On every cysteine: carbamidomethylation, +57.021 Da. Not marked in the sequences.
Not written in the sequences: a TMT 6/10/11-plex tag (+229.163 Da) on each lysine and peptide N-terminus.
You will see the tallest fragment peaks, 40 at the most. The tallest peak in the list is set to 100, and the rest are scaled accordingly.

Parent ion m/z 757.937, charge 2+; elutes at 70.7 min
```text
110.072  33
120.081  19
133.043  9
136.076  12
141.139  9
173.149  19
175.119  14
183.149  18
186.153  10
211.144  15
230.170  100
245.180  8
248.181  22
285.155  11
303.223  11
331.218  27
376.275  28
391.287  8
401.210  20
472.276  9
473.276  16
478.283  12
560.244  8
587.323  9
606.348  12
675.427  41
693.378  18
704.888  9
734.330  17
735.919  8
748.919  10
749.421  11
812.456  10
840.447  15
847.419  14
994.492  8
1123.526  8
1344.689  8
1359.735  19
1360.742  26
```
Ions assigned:
y1 +K	376.275
y4 +PTT	675.427
b1 +T	331.218
b2 +F	478.283
b3 +Q	606.348
b4 +S	693.378
b5 +F	840.447
a1	303.223
a5	812.456
precursor-H2O²⁺	748.919
precursor-NH3²⁺	749.421
imm. F	120.081
intact tag	230.170
Assignment: TFQSFPTTK (99%)
Modified residues: only the fixed ones
Elemental formula: C65[13C]8H113N13[15N]2O19
Calculated monoisotopic mass: 1513.8546 Da
Intensity explained: 46%
Bonds covered: 6 of 8
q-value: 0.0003
Observed mass: 1513.859 Da
Order not fixed by the main ion series: P6-T8

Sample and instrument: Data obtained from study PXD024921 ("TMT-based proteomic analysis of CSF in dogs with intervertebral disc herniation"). Biological source: Canis lupus familiaris. Sample conditions: material: cerebrospinal fluid; multiplexed groups: intervertebral disc herniation and healthy control, with pooled internal standard. Protein cleavage by trypsin. Acquisition was done on Q Exactive Plus.